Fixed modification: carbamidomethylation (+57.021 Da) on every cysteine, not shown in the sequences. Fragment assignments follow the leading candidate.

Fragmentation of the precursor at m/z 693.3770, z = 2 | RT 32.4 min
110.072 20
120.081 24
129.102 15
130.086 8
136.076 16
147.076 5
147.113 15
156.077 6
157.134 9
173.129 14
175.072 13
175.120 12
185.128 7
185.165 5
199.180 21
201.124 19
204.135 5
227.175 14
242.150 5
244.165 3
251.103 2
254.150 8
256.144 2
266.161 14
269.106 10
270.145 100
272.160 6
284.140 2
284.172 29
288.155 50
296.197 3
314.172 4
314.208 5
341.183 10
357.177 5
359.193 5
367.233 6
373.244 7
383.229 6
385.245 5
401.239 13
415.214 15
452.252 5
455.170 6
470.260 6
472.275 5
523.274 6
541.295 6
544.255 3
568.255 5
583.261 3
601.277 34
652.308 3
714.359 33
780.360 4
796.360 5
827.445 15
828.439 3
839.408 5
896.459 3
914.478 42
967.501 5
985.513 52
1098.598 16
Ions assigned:
- y1+, 147.11
- y2+, 284.17
- y3+, 415.21
- y4+, 544.26
- y5+, 601.28
- y6+, 714.36
- y7+, 827.45
- y8+, 914.48
- y9+, 985.51
- y10+, 1098.60
- b2+, 175.07
- b3+, 288.16
- b4+, 401.24
- b5+, 472.28
- y1-H2O+, 129.10
- y1-NH3+, 130.09
- y2-H2O+, 266.16
- y5-H2O+, 583.26
- y8-H2O+, 896.46
- y9-H2O+, 967.50
- b3-H2O+, 270.15
- b4-H2O+, 383.23
- b6-H2O+, 541.30
- a2+, 147.08
- a4+, 373.24
- int(LA-CO), 157.13
- int(SL-CO), 173.13
- int(LA), 185.13
- int(LL-CO), 199.18
- int(SL), 201.12
- int(LL), 227.18
- int(LAS-H2O), 254.15
- int(MH), 269.11
- int(LAS), 272.16
- int(SLL-H2O), 296.20
- int(SLL), 314.21
- int(SLLA), 385.25
- int(GEMH), 455.17
- immonium H, 110.07
Ranked matches:
1. SSLLASILGEMHK	very high
Modified residues: none; Elemental formula: C60H104N16O19S; Calculated monoisotopic mass: 1384.7384 Da; Mass error: +0.7 ppm; Explained intensity: 81%; Measured neutral mass: 1384.739 Da

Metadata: Proteolytic enzyme: trypsin. The instrument was Q Exactive.